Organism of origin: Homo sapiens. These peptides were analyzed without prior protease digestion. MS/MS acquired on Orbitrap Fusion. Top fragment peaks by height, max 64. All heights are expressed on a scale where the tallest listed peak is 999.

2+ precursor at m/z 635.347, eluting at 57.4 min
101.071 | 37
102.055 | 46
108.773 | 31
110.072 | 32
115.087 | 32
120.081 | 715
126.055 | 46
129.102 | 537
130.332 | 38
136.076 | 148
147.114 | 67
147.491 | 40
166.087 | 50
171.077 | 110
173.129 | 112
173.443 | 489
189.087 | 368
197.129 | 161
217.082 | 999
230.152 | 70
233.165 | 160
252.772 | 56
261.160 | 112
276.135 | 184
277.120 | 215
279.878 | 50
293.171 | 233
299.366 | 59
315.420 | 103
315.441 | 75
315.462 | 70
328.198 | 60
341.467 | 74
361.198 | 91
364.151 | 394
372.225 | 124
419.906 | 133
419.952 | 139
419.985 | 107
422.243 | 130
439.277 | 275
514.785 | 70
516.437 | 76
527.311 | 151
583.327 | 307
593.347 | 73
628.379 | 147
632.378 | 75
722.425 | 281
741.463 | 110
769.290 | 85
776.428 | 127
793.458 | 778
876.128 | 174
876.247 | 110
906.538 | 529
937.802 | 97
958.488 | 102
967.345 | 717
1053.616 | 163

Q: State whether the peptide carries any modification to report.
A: No.

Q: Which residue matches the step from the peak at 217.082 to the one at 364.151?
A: The gap is 147.069, which matches phenylalanine (F), residue mass 147.068.

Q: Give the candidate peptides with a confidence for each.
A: SEFLATKAKQF - 99%

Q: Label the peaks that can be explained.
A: y1 (166.09) | y3 (422.24) | y6 (722.43) | y7 (793.46) | y8 (906.54) | y9 (1053.62) | y9^2 (527.31) | b2 (217.08) | b3 (364.15) | y2-H2O (276.14) | y2-NH3 (277.12) | y7-NH3 (776.43) | y10-NH3^2 (583.33) | a2 (189.09) | internal TK (230.15) | internal FL-CO (233.17) | internal FL (261.16) | internal AKQ (328.20) | internal ATKA (372.23) | immonium Q (101.07) | immonium E (102.06) | immonium F (120.08)

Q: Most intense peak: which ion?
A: m/z 217.082: b2, the first 2 residues (SE), charge 1+.